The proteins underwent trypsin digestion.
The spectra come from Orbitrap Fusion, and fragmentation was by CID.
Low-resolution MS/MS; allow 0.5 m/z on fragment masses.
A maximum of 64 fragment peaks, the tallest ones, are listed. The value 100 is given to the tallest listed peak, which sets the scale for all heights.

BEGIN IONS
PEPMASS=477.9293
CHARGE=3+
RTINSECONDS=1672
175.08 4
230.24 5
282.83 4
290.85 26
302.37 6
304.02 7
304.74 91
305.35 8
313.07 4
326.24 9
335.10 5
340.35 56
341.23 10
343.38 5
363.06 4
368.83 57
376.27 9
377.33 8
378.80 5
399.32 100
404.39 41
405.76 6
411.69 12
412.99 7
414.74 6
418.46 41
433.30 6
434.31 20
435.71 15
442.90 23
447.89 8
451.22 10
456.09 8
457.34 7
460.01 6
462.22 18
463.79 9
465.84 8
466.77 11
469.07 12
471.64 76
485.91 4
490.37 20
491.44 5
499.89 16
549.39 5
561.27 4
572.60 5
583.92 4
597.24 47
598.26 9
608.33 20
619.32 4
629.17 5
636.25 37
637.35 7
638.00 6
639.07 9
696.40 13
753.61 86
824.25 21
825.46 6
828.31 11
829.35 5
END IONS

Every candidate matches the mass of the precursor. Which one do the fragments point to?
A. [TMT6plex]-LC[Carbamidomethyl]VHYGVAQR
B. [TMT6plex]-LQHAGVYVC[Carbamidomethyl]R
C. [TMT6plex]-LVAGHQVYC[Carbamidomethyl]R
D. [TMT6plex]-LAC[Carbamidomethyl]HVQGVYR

B fits best. Tally of matched b and y ions: 3 for A, 19 for B, 9 for C and 5 for D.

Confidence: firm
Interpreted peaks:
b3 2+	304.74
y6	753.61
b5 2+	368.83
b4 2+	340.35
y4	597.24
b6 2+	418.46
b3	608.33
y3	434.31
b7 2+	499.89
y5	696.40
y4 isotope	598.26
y7 2+	412.99
b1	343.38
y2	335.10
b8 2+	549.39
y1	175.08